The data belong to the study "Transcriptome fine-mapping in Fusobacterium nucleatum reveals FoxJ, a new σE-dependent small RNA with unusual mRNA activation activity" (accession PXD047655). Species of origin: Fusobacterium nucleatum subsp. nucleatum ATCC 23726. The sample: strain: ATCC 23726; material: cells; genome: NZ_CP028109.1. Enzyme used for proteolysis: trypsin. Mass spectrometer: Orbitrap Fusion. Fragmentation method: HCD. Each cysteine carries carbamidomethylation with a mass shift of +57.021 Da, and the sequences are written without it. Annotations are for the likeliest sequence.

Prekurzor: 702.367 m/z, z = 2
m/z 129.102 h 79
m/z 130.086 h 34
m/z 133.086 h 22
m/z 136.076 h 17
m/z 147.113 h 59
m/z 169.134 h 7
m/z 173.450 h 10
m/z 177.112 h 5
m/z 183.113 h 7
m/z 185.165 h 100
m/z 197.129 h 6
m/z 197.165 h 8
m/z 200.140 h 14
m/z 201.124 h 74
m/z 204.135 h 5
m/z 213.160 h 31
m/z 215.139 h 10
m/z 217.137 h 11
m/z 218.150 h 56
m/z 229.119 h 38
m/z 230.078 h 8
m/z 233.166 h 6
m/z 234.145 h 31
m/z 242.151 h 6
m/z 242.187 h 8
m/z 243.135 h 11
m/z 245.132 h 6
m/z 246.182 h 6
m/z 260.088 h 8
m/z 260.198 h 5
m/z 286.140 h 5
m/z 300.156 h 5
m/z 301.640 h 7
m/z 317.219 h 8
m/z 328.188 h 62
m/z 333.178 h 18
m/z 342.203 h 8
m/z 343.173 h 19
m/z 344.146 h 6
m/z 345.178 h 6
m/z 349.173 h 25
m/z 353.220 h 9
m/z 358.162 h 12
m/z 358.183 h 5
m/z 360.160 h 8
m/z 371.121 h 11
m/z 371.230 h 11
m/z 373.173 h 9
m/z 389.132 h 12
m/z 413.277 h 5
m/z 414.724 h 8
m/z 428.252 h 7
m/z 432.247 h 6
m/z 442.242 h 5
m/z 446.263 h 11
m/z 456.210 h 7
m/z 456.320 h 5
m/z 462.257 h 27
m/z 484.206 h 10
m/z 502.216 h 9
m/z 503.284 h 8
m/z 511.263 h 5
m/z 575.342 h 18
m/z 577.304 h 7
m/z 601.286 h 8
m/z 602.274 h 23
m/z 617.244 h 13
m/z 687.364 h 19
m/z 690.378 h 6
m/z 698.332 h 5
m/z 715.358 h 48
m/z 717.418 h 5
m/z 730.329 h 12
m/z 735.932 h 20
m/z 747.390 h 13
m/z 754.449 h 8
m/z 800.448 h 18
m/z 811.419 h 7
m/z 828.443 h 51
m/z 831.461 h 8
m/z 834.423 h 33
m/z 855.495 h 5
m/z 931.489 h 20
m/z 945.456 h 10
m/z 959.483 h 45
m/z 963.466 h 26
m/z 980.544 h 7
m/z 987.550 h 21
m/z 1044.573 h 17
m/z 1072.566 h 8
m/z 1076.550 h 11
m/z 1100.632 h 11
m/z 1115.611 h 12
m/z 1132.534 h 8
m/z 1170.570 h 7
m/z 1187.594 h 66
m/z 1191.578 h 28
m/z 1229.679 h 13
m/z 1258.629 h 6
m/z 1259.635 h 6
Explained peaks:
mz,ion
147.113,y1 +K
234.145,y2 +S
349.173,y3 +D
462.257,y4 +L
575.342,y5 +I
747.390,y7 +GD
834.423,y8 +S
963.466,y9 +E
1076.550,y10 +I
1191.578,y11 +D
213.160,b2 +VI
328.188,b3 +D
129.102,y1-H2O
130.086,y1-NH3
945.456,y9-H2O
185.165,a2
260.088,internal-SGD
286.140,internal-GDI
342.203,internal-IDI
358.162,internal-DIE
373.173,internal-SGDI
389.132,internal-ESGD
Peptide matches:
#1 VIDIESGDILDSK [very high]
Share of listed intensity explained: 38% | Cleavages seen: 10 of 12 | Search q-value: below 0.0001 | From protein: TIGR02687 family protein (HMPREF0397_1327, D5RDP2) | Organism: Fusobacterium nucleatum | Measured neutral mass: 1402.719 Da
Looks chimeric with: RADVCILMLDAK, 2+, precursor 702.87. Ions: y2 218.150, y3 333.178, b3 343.173, b4 442.242, y4 446.263, y5 577.304, b5 602.274, b6 715.358, b7 828.443, b8 959.483, b9 1072.566, b10 1187.594, b11 1258.629